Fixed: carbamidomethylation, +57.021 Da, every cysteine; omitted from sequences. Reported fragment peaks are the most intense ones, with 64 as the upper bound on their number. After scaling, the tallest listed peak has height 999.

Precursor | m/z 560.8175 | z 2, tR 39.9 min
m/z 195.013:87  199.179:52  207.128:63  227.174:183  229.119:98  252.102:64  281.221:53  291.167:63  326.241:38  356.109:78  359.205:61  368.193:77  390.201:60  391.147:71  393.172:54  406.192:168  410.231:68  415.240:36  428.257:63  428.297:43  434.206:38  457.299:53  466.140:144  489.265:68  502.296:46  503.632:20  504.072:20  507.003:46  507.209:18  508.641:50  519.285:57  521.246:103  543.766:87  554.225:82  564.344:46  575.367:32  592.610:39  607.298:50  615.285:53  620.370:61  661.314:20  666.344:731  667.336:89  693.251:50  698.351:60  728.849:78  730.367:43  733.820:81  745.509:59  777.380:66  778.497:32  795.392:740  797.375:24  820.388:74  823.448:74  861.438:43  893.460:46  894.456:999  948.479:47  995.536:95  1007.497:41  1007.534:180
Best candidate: LLVEFIDGSK
Confidence: 99%
Other contenders: none found
Mass error: +2.6 ppm | Bond coverage: 7 of 9 | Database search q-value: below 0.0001 | Source protein: Hypothetical oxidoreductase (BruAb2_0263, Q579I6) | Protein positions: 219-228
Marked peaks: a2 at 199.179 | b2 at 227.174 | int. VE at 229.119 | y3 at 291.167 | b3 at 326.241 | int. EFI at 390.201 | y4 at 406.192 | y5 at 519.285 | y6 at 666.344 | y7-H2O at 777.380 | y7 at 795.392 | y8 at 894.456 | y9 at 1007.534

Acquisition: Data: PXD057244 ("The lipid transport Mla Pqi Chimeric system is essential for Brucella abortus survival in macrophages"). The biological source of the sample is Brucella abortus. The study characterises Mpc, a lipid transport complex with homology to the Mla and Pqi systems, in Brucella abortus, looking at its roles in envelope stress tolerance, macrophage survival and outer membrane vesicle lipid composition. This proteomics dataset is a Strep-tag pull-down of MpcA from a strain carrying chromosomal MpcA-StrepTag, used to identify its interaction partners. The sample: material: cell lysate; extract: Strep-tag affinity pull-down of MpcA (MagStrep XT beads). The digest was prepared with trypsin. The spectra were recorded on timsTOF Pro.